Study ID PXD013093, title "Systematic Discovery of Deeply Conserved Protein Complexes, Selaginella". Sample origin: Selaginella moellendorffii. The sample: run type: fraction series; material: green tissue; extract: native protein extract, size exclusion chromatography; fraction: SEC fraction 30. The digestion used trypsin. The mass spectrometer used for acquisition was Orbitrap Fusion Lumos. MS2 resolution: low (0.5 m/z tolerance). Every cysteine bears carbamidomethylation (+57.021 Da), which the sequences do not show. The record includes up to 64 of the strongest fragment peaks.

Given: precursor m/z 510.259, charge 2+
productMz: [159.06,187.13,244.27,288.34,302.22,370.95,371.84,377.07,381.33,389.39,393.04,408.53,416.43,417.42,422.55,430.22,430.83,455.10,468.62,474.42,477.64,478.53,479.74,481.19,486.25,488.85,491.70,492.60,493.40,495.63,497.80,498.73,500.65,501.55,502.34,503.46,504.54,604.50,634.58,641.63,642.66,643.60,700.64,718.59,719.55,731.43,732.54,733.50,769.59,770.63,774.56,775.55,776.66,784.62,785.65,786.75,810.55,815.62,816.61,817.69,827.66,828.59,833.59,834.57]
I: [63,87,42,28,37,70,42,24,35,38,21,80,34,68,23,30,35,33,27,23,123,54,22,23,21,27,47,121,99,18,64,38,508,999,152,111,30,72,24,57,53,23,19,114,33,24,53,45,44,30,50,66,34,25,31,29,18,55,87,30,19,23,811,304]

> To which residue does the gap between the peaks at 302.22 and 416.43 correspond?
The distance between the peaks is 114.21, which fits the residue mass of asparagine (N), 114.04.

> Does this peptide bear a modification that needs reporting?
The answer is no.

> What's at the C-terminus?
R, arginine.

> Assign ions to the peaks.
- y2 +LR, 288.34
- y3 +T, 389.39
- y4 +N, 503.46
- y5 +T, 604.50
- y6 +N, 718.59
- y7 +D, 833.59
- b2 +SV, 187.13
- b3 +D, 302.22
- b4 +N, 416.43
- b7 +TNT, 732.54
- y7-H2O, 815.62
- y7-NH3, 816.61
- b8-NH3, 828.59
- prec-H2O 2+, 501.55
- y4 isotope, 504.54
- y6 isotope, 719.55
- y7-NH3 isotope, 817.69
- y7 isotope, 834.57

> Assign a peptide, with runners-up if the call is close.
SVDNTNTLR - near certain

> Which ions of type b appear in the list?
b2, b3, b4 and b7.

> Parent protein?
DUF5077 domain-containing protein (SELMODRAFT_441509, D8RK59), residues 60 to 68 (not unique: other genes encoding it, 1).

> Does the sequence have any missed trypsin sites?
Zero missed sites.

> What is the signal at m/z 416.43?
m/z 416.43: b4, the first 4 residues (SVDN), charge 1+.